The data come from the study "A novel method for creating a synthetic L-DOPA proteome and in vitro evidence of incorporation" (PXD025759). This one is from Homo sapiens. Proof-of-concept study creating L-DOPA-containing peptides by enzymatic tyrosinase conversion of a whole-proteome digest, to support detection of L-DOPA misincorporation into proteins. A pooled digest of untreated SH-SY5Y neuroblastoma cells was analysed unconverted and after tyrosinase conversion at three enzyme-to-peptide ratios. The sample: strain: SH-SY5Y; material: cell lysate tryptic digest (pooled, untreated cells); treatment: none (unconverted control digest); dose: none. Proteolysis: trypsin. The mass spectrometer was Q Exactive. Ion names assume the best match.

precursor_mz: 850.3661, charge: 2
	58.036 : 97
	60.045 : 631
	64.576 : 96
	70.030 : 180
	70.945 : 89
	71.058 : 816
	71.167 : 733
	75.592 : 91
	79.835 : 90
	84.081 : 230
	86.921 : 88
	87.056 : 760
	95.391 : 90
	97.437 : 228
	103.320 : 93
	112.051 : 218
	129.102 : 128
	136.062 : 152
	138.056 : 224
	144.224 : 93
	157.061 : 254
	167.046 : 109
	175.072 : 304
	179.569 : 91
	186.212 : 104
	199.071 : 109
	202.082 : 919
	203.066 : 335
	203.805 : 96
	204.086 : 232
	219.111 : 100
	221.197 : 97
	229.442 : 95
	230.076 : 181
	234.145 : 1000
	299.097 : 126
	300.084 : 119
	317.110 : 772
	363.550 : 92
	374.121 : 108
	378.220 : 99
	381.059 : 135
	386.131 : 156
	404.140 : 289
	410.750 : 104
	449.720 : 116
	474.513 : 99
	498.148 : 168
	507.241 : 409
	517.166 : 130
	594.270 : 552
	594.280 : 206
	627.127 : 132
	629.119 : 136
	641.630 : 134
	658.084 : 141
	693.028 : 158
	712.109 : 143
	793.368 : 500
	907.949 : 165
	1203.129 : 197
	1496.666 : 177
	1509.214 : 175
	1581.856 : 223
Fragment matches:
234.15 y2
507.24 y5
594.27 y6
793.37 y8
202.08 b2
317.11 b3
404.14 b4
129.10 y1-H2O
299.10 b3-H2O
300.08 b3-NH3
386.13 b4-H2O
60.05 a1
84.08 K-NH3 immonium
87.06 N immonium
Proposed sequence: SNDSETSSVAQSGSESK
Reliability: very likely
Share of listed intensity explained: 44% | Backbone bonds with an ion: 7 of 16 | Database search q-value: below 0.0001 | Precursor neutral mass: 1698.718 Da | Order not shown by the fragments: S1-N2, E5-V9, A10-Q11, G13-E15, S16-K17